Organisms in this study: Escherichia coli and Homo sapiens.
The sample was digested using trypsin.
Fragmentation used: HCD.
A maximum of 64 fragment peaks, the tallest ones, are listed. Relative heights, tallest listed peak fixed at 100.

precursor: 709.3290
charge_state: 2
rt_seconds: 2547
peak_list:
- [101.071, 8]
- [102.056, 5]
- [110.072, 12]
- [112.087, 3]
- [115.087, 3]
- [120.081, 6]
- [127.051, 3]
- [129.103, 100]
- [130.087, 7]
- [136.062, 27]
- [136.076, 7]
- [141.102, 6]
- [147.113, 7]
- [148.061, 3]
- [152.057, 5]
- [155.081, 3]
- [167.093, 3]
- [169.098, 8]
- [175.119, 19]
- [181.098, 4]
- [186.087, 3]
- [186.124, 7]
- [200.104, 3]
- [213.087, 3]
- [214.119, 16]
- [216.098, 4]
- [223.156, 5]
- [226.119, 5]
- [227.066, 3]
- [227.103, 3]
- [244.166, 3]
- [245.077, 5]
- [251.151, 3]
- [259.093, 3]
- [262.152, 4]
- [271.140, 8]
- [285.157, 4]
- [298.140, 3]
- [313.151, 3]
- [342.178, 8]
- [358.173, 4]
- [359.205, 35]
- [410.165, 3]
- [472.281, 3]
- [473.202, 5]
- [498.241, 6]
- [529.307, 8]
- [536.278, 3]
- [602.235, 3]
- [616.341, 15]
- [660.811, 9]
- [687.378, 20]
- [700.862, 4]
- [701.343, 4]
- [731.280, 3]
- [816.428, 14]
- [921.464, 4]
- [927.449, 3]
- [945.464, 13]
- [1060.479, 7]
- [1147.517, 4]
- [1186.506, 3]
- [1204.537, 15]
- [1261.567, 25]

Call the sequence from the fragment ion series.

With a charge of 2+, the precursor at m/z 709.3290 amounts to 1416.643 Da as a neutral molecule.

The y ions, taken from the C-terminus, build up from water plus a proton (19.018):
y1 175.119: +156.101 = R
y2 262.152: +87.033 = S
y3 359.205: +97.053 = P
y4 472.281: +113.076 = L/I
y5 529.307: +57.026 = G
y6 616.341: +87.034 = S
y7 687.378: +71.037 = A
y8 816.428: +129.050 = E
y9 945.464: +129.036 = E
y10 1060.479: +115.015 = D
y11 1147.517: +87.038 = S
y12 1204.537: +57.020 = G
y13 1261.567: +57.030 = G
Delta (MH+ - last y): 156.08 = V with the terminal +57.02

From the N-terminus, the b series, with one proton (1.007) as its origin:
b2 214.119: +213.112 = maybe G + R, or N + V; order not shown
b3 271.140: +57.021 = G
b4 358.173: +87.033 = S
b5 473.202: +115.029 = D
b6 602.235: +129.033 = E
b7 731.280: +129.045 = E

It matches (cam)-VGGSDEEASGIPSR, which is 1416.648 Da by calculation. Note that the steps do not separate L from I.

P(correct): 85%
Peak annotations: 129.103 = a1 | 359.205 = y3 | 1261.567 = y13 | 687.378 = y7 | 175.119 = y1 | 214.119 = b2 | 1204.537 = y12 | 616.341 = y6 | 816.428 = y8 | 945.464 = y9 | 529.307 = y5 | 271.140 = b3 | 342.178 = y3-17 | 186.124 = a2 | 1060.479 = y10 | 473.202 = b5 | 102.056 = immonium E | 245.077 = internal-DE | 216.098 = internal-ASG | 1147.517 = y11 | 262.152 = y2 | 358.173 = b4 | 602.235 = b6 | 731.280 = b7 | 112.087 = immonium R-17 | 259.093 = internal-EE | 227.066 = internal-DE-18 | 472.281 = y4 | 927.449 = y9-18